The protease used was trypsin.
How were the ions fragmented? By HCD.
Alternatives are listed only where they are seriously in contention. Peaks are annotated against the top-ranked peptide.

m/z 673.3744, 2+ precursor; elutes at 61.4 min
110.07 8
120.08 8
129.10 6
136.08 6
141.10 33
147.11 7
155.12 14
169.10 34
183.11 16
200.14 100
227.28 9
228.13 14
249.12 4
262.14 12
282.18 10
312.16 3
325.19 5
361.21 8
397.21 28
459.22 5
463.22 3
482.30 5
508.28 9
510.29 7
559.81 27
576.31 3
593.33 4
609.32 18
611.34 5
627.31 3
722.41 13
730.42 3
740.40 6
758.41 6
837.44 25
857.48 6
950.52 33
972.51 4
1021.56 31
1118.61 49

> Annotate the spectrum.
- F immonium, 120.08
- y1-H2O, 129.10
- internal-PA-CO, 141.10
- y1, 147.11
- internal-PA, 169.10
- a2, 200.14
- b2, 228.13
- internal-TF, 249.12
- y2, 262.14
- internal-LPA, 282.18
- b3, 325.19
- y3, 361.21
- internal-PALD, 397.21
- internal-TFVD, 463.22
- y4, 508.28
- internal-PALDI, 510.29
- y10(2+), 559.81
- y5, 609.32
- internal-PALDIT, 611.34
- y6, 722.41
- y7, 837.44
- y8, 950.52
- y9, 1021.56
- y10, 1118.61

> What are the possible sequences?
NLPALDITFVDK 99%

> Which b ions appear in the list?
b2 and b3.

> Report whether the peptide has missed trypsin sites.
No, none.